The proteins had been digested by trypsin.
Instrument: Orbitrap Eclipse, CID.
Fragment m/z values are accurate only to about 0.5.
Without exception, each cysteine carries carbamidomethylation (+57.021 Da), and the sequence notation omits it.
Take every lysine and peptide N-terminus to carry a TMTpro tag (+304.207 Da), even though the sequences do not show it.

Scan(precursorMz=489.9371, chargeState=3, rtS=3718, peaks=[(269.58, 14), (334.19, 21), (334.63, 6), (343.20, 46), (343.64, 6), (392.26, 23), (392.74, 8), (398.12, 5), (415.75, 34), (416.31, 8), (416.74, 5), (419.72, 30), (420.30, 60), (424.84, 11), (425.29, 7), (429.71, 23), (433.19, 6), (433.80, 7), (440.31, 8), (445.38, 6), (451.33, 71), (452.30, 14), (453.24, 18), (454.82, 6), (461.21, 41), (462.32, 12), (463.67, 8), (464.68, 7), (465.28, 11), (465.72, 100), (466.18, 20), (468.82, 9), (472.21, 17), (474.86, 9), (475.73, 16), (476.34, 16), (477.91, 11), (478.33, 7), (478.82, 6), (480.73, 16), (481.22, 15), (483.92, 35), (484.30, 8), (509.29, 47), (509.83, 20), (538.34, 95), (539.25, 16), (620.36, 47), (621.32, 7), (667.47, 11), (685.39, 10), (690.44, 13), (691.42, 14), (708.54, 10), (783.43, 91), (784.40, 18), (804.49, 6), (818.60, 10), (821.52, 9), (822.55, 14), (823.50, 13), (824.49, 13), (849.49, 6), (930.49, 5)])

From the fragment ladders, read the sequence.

The neutral mass is 1466.789 Da for the 3+ precursor at m/z 489.9371.

y ladder, read from the C-terminal end, beginning with water plus a proton (19.018):
y1 451.33: +432.31 = K(+304.21)
y2 538.34: +87.01 = S
y3 685.39: +147.05 = F
MH+ minus the last y ion: 782.41 = a gap of unknown composition

The b series is read from the N-terminus and starts from a proton (1.007):
b1 420.30: +419.29 = D with the terminal +304.21
b3 620.36: +200.06 = a gap that fits A + E, or L/I + S, or T + V (order open)
b4 783.43: +163.07 = Y
b5 930.49: +147.06 = F
Step from the final b ion to the whole peptide (MH+ - H2O): 519.30 = a gap that fits K(+304.21) + S (order open)

Putting the steps together: D<gap 200.06>YFSK. This is not a full sequence.

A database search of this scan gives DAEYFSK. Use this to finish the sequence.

200.06 Da is AE, whose residues add up to 200.080.
Whole peptide: calculated 1466.790 Da, measured 1466.789.

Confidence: firm
Explained peaks: y3++ = 343.20 | a1 or b4++ = 392.26 | b1 = 420.30 | y4++ = 424.84 | y1 = 451.33 | y1 M+1 = 452.30 | b5++ = 465.72 | p-H2O+++ = 483.92 | b6++ = 509.29 | y2 = 538.34 | y2 M+1 = 539.25 | b3 = 620.36 | b3 M+1 = 621.32 | y3-H2O = 667.47 | y3 = 685.39 | b4 = 783.43 | b4 M+1 = 784.40 | b5 = 930.49